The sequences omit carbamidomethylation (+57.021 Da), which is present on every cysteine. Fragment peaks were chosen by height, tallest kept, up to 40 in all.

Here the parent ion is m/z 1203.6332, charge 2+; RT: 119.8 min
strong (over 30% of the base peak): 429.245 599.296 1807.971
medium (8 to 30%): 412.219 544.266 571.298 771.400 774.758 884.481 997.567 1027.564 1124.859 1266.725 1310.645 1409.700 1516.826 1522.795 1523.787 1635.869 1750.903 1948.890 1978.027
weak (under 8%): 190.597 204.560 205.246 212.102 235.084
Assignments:
mz,ion
429.25,y(4)
1807.97,y(17)
599.30,b(5)
571.30,a(5)
771.40,y(7)
1409.70,b(13)
1635.87,b(15)
1310.65,b(12)
544.27,y(5)
1523.79,b(14) isotope
997.57,y(9)
884.48,y(8)
1978.03,b(18)
1522.80,b(14)
412.22,y(4)-NH3
1266.73,y(12)
212.10,int PN
Matches:
1) YALNHPDTVEGLVLINIDPNAK	0.90
PTMs: none | Calculated monoisotopic mass: 2405.2591 Da | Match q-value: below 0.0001 | Species: Homo sapiens | Observed mass: 2405.252 Da

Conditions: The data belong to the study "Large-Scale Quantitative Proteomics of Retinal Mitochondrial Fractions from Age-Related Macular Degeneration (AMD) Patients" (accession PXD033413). Sample organism: Homo sapiens. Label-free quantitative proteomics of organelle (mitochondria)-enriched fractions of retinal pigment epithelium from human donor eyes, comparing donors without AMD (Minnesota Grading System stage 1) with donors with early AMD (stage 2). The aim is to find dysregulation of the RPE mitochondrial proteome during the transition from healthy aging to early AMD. Sample details: material: retinal pigment epithelium, organelle-enriched fraction; clinical group: early AMD (Minnesota Grading System stage 2). Digestion of the proteins employed trypsin. The instrument was Orbitrap Fusion Lumos.